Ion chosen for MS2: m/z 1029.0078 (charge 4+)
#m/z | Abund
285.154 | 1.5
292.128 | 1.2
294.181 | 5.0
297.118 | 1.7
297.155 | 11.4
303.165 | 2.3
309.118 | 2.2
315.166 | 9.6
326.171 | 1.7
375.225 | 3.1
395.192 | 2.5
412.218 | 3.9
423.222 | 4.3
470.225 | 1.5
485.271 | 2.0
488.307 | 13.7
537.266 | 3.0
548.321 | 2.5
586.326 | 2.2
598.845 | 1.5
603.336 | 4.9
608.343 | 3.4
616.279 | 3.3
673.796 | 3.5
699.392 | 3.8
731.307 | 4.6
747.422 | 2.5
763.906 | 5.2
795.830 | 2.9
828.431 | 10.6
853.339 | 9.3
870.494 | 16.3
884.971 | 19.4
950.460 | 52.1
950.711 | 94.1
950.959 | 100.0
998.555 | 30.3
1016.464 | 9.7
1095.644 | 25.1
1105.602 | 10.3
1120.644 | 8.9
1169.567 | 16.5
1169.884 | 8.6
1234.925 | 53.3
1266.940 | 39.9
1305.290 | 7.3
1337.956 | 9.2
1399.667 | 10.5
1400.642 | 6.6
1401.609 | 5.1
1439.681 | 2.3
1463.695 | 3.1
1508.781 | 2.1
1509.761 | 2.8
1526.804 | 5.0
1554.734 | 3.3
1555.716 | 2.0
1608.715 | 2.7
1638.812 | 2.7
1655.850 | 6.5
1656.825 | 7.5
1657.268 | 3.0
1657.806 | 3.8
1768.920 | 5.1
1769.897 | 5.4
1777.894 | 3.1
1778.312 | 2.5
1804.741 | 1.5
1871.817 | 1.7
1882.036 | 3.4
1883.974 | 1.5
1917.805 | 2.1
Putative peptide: LSNPPVENSSYKNDDDEDVIILEENSTPKPAVDLEVK [very likely, 90%]
PTMs: none
Formula: C177H282N44O68
Calculated mass: 4111.9961 Da
Error: +1.5 ppm
Taxon: Mus musculus
Neutral mass: 4112.002 Da
Peaks accounted for: {"294.181": "int(PPV)", "297.155": "b3-H2O", "315.166": "b3", "326.171": "int(PVE)", "375.225": "y3", "395.192": "b4-NH3", "412.218": "b4", "423.222": "int(PPVE)", "488.307": "y4", "537.266": "int(PPVEN)", "548.321": "y10^2", "598.845": "y11^2", "603.336": "y5", "608.343": "b6", "699.392": "y13^2", "763.906": "y14^2", "828.431": "y15^2", "870.494": "y8", "884.971": "y16^2", "1095.644": "y10", "1266.940": "y34^3", "1508.781": "y14-H2O", "1509.761": "y14-NH3", "1526.804": "y14", "1638.812": "y15-NH3", "1655.850": "y15", "1768.920": "y16", "1882.036": "y17"}

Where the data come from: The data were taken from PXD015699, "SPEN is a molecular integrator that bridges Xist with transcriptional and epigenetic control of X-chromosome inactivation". organism=Mus musculus. Conditions of this sample: material: nuclear extract; extract: GFP-trap immunoprecipitate. Enzyme used for proteolysis: trypsin. Spectra were recorded on Q Exactive HF-X using HCD fragmentation.